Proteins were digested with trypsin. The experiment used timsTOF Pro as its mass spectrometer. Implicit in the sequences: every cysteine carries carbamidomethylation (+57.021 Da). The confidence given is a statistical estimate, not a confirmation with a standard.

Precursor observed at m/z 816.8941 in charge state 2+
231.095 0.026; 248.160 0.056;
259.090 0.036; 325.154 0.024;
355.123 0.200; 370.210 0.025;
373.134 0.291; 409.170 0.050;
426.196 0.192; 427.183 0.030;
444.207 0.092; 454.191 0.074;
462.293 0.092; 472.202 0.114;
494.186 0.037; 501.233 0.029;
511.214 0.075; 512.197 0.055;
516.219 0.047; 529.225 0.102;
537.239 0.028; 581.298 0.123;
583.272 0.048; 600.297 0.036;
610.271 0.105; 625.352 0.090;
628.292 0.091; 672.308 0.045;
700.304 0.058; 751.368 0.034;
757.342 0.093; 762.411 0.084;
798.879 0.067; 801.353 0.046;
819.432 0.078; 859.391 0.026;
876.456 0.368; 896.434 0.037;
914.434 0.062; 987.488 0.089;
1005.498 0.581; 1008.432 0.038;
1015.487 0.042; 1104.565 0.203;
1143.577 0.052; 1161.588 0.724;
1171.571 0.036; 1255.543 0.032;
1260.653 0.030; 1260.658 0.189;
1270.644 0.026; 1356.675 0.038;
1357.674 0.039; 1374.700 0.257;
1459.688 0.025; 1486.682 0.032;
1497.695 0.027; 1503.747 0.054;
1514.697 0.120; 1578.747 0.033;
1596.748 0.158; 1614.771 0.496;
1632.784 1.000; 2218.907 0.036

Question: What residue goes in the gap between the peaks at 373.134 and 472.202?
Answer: The step is 99.068; valine (V) has residue mass 99.068 and matches it.

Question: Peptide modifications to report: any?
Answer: Nope.

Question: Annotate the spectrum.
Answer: precursor (1632.784); y(11) (1161.588); y(9) (1005.498); y(8) (876.456); b(3) (373.134); y(13) (1374.700); y(10) (1104.565); b(3)-H2O (355.123); y(12) (1260.658); y(11)^2+ (581.298); b(4) (472.202); b(5) (529.225); b(7) (757.342); a(4) (444.207); y(4) (462.293); b(6) (628.292); y(5) (625.352); y(9)-H2O (987.488); y(6) (762.411); y(7) (819.432); b(5)-H2O (511.214); b(4)-H2O (454.191); y(2) (248.160); b(5)-NH3 (512.197); y(14) (1503.747); y(11)-H2O (1143.577); y(13)-NH3 (1357.674); y(13)-H2O (1356.675); b(10) (1008.432); a(6) (600.297); b(2) (259.090); b(14) (1486.682); a(2) (231.095); int. NVGV (370.210)

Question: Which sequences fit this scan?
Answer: EENVGVEGGHYTLTK, 99%

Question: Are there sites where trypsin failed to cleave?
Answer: The peptide contains none.

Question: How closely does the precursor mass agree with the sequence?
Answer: By calculation the m/z is 816.8968, which means an error of -3.3 ppm.

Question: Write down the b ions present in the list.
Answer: b2, b3, b4, b5, b6, b7, b10 and b14.

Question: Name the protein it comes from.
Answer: C3/C5 convertase (cfb, A0A8C7RYX2, Oncorhynchus mykiss), residues 32 to 46 (other genes whose proteins hold it: 2).